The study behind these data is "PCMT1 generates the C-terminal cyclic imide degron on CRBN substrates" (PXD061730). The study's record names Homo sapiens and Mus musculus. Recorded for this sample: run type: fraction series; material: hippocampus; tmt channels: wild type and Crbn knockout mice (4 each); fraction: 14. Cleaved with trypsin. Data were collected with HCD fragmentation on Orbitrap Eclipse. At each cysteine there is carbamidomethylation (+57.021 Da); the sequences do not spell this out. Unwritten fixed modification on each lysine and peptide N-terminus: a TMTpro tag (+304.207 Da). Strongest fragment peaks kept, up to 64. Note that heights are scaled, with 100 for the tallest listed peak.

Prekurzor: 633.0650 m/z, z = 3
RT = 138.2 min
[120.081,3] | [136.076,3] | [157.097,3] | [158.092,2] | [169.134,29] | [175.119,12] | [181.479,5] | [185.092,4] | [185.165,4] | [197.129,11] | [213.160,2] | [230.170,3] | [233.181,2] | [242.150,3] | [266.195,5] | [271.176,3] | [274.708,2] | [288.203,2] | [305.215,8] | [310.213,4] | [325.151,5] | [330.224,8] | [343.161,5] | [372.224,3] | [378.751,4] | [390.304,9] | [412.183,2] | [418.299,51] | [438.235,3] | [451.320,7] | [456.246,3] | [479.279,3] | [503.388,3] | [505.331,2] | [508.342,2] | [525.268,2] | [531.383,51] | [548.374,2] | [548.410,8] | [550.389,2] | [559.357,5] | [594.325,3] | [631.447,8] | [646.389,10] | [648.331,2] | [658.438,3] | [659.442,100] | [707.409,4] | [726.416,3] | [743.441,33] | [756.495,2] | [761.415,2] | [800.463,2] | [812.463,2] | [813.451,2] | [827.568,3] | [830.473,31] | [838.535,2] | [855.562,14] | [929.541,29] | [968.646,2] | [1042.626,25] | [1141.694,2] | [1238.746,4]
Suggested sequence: LLQPVIVSPSGTILR 0.99
Elemental formula: C81[13C]7H154N20[15N]2O23; Calculated monoisotopic mass: 1896.1733 Da; Share of listed intensity explained: 84%; Cleavages seen: 12 of 14; Precursor neutral mass: 1896.173 Da; Order not shown by the fragments: G11-I13
Fragment assignments: 157.097 (internal-SP-CO), 158.092 (y1-NH3), 169.134 (internal-PV-CO), 175.119 (y1), 185.092 (internal-SP), 185.165 (internal-VI-CO), 197.129 (internal-PV), 213.160 (internal-VI), 242.150 (internal-LQ), 271.176 (y2-NH3), 288.203 (y2), 305.215 (tag ion), 310.213 (internal-PVI), 343.161 (internal-PSGT), 372.224 (y7^2+), 390.304 (a1), 418.299 (b1), 456.246 (internal-PSGTI), 503.388 (a2), 531.383 (b2), 559.357 (y5), 631.447 (a3), 646.389 (y6), 659.442 (b3), 726.416 (y7-NH3), 743.441 (y7), 756.495 (b4), 812.463 (y8-H2O), 813.451 (y8-NH3), 827.568 (a5), 830.473 (y8), 838.535 (b5-NH3), 855.562 (b5), 929.541 (y9), 968.646 (b6), 1042.626 (y10), 1141.694 (y11), 1238.746 (y12)